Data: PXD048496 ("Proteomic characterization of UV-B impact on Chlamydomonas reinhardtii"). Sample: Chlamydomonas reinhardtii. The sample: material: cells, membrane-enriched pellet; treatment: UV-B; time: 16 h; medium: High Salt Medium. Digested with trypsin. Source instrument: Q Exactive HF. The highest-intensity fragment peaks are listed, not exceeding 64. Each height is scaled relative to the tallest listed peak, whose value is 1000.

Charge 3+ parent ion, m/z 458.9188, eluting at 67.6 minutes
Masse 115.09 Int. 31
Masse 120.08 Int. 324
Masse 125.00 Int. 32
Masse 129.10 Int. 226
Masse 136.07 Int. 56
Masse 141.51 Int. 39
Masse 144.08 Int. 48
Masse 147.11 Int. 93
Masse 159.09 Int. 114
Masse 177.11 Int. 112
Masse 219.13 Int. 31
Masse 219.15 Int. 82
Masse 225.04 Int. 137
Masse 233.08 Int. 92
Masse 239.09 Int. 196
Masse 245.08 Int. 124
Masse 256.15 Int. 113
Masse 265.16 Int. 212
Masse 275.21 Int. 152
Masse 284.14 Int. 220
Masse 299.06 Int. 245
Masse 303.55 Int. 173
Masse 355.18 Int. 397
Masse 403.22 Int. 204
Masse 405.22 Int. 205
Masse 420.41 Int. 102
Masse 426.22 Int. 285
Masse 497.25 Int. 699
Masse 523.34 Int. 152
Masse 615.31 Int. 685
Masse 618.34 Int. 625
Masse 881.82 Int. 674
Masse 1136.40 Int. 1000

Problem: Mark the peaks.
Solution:
147.11 → y1 +K
275.21 → y2 +K
618.34 → y5 +EDV
284.14 → b2 +PW
355.18 → b3 +A
426.22 → b4 +A
497.25 → b5 +A
129.10 → y1-H2O
256.15 → a2
120.08 → F immonium
159.09 → W immonium

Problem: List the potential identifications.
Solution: PWAAAFLEDVKK
Certainty: 0.99

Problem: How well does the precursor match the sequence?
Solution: The mass error is +0.2 ppm, as the calculated m/z is 458.9187.

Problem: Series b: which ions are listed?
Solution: b2, b3, b4 and b5.

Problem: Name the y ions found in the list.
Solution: y1, y2 and y5.

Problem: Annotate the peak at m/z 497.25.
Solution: That peak, m/z 497.25, is b5: the first 5 residues (PWAAA), charge 1+.